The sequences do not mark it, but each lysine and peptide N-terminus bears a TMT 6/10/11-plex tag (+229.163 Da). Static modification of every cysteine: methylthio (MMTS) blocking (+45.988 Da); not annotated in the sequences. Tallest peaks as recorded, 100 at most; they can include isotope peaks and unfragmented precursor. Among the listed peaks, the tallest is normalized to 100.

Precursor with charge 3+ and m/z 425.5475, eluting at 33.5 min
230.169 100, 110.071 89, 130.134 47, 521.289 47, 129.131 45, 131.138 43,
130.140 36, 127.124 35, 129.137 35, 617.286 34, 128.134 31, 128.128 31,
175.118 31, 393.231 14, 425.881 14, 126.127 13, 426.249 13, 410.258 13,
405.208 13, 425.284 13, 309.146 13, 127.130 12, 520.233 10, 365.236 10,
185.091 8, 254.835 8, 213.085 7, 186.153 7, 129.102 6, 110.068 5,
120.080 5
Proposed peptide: YQHPDTER - confident
Modifications: only the fixed ones | Theoretical neutral mass: 1273.6254 Da | Backbone bonds with an ion: 6 of 7 | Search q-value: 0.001 | Neutral mass: 1273.621 Da | Stretches of unproven order: T6-E7
Peak labels: 110.071 -> imm. H; 126.127 -> tag reporter; 127.124 -> tag reporter; 127.130 -> tag reporter; 128.128 -> tag reporter; 128.134 -> tag reporter; 129.131 -> tag reporter; 129.137 -> tag reporter; 130.134 -> tag reporter; 130.140 -> tag reporter; 131.138 -> tag reporter; 175.118 -> y1; 185.091 -> internal-PD-28; 213.085 -> internal-PD; 230.169 -> cleaved tag; 309.146 -> y5^2; 365.236 -> a1; 393.231 -> b1; 405.208 -> y3; 520.233 -> y4; 521.289 -> b2; 617.286 -> y5

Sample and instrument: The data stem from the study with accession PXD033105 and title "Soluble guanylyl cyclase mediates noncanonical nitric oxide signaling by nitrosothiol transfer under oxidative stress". Organisms in this study: Mus musculus and Rattus norvegicus. The peptides come from proteins digested with trypsin. Measured on Q Exactive HF.